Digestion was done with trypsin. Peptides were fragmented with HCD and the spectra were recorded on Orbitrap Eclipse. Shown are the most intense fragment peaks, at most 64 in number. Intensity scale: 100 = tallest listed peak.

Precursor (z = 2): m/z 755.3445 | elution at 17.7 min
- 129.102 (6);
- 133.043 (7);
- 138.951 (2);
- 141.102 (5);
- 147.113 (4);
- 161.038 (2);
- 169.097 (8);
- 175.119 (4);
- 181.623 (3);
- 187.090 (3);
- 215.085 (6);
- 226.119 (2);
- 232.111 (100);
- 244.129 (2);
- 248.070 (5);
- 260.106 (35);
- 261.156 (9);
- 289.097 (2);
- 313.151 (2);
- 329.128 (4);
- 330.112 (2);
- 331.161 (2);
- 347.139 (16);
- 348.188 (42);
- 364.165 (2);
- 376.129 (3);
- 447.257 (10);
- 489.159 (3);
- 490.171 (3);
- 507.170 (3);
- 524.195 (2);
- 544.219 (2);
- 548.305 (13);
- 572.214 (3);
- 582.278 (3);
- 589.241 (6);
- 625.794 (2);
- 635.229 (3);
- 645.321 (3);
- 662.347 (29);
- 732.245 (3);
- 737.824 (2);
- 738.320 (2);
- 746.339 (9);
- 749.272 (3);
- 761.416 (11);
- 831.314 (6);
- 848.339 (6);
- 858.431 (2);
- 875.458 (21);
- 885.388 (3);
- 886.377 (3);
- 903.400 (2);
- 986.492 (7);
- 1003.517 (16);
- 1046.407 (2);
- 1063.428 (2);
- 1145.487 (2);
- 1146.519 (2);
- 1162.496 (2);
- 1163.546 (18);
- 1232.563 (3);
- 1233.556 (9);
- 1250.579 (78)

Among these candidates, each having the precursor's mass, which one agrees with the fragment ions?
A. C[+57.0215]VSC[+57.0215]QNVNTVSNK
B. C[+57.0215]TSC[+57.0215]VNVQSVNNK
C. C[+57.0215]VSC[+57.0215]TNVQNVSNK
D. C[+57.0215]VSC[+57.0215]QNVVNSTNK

A, sequence C[+57.0215]VSC[+57.0215]QNVNTVSNK. b and y ion matches: 21 for A, 2 for B, 14 for C and 16 for D.

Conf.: 99%
Peak labels:
m/z 129.10: y1-H2O
m/z 133.04: a1
m/z 147.11: y1
m/z 232.11: a2
m/z 244.13: y2-NH3
m/z 248.07: int. SC[+57.0215]
m/z 260.11: b2
m/z 261.16: y2
m/z 289.10: int. C[+57.0215]Q
m/z 329.13: b3-H2O
m/z 331.16: y3-NH3
m/z 347.14: b3
m/z 348.19: y3
m/z 376.13: int. SC[+57.0215]Q
m/z 447.26: y4
m/z 489.16: b4-H2O
m/z 490.17: int. SC[+57.0215]QN
m/z 507.17: b4
m/z 548.31: y5
m/z 582.28: y10 2+
m/z 625.79: y11 2+
m/z 635.23: b5
m/z 645.32: y6-NH3
m/z 662.35: y6
m/z 732.25: b6-NH3
m/z 746.34: precursor-H2O 2+
m/z 749.27: b6
m/z 761.42: y7
m/z 831.31: b7-NH3
m/z 848.34: b7
m/z 858.43: y8-NH3
m/z 875.46: y8
m/z 986.49: y9-NH3
m/z 1003.52: y9
m/z 1046.41: b9-NH3
m/z 1063.43: b9
m/z 1146.52: y10-NH3
m/z 1162.50: b10
m/z 1163.55: y10
m/z 1232.56: y11-H2O
m/z 1233.56: y11-NH3
m/z 1250.58: y11